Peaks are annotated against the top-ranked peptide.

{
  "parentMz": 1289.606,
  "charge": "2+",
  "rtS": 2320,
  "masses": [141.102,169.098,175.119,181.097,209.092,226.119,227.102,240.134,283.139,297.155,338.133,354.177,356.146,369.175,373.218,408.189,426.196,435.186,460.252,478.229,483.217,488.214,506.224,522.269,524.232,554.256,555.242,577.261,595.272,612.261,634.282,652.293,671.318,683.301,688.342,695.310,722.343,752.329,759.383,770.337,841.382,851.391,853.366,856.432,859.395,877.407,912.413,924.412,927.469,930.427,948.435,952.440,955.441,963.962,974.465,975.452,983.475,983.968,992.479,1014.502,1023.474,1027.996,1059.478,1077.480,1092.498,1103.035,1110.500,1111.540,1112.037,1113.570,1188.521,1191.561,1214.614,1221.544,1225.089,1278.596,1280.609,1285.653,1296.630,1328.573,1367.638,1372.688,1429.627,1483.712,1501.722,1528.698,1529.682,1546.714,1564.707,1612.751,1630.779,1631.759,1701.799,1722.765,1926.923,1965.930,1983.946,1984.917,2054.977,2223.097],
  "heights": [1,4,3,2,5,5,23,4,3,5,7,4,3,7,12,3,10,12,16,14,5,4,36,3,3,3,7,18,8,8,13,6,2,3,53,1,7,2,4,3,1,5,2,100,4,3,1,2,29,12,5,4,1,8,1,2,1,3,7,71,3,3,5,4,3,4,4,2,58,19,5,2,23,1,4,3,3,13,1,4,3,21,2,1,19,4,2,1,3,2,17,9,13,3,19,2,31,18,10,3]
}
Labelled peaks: y(1) +R (175.119), y(3) +PT (373.218), y(4) +S (460.252), y(6) +PM (688.342), y(7) +A (759.383), y(8) +P (856.432), y(9) +A (927.469), y(10) +S (1014.502), y(11) +V (1113.570), y(12) +T (1214.614), y(13) +A (1285.653), y(14) +S (1372.688), y(15) +E (1501.722), y(16) +E (1630.779), y(17) +A (1701.799), y(19) +PQ (1926.923), y(19)^2 (963.962), y(20) +G (1983.946), y(20)^2 (992.479), y(21) +A (2054.977), y(21)^2 (1027.996), y(23) +PA (2223.097), y(23)^2 (1112.037), y(25)^2 +PE (1225.089), b(2) +EP (227.102), b(3) +E (356.146), b(5) +PA (524.232), b(6) +A (595.272), b(7) +G (652.293), b(9) +PQ (877.407), b(10) +A (948.435), b(11) +E (1077.480), b(16) (1564.707), b(18) +SA (1722.765), y(6)-17 (671.318), y(15)-18 (1483.712), y(16)-18 (1612.751), y(19)-17^2 (955.441), y(20)-18 (1965.930), y(20)-18^2 (983.475), y(20)-17^2 (983.968), y(23)-18^2 (1103.035), b(2)-18 (209.092), b(3)-18 (338.133), b(4)-18 (435.186), b(5)-18 (506.224), b(6)-18 (577.261), b(7)-18 (634.282), b(9)-18 (859.395), b(10)-18 (930.427), b(11)-18 (1059.478), b(12)-18 (1188.521), b(16)-18 (1546.714), p-18^2 (1280.609), int PA-28 (141.102), int PA (169.098), int PQ (226.119), int PAA (240.134), int GPQ (283.139), int PQA (297.155), int AGPQ (354.177), int EPAA (369.175), int PQAE (426.196), int PAAGPQ (522.269), int PQAEE (555.242)
Match: EPEPAAGPQAEESATVSAPAPMSPTR (very strong, 99%)
Explained intensity: 86%
Cleavages seen: 21 of 25
From protein: Sodium channel modifier 1 (SCNM1, Q9BWG6)
Precursor neutral mass: 2577.197 Da

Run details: The sample analysed here came from Homo sapiens. Proteolytic enzyme: trypsin. Precursors were fragmented using HCD.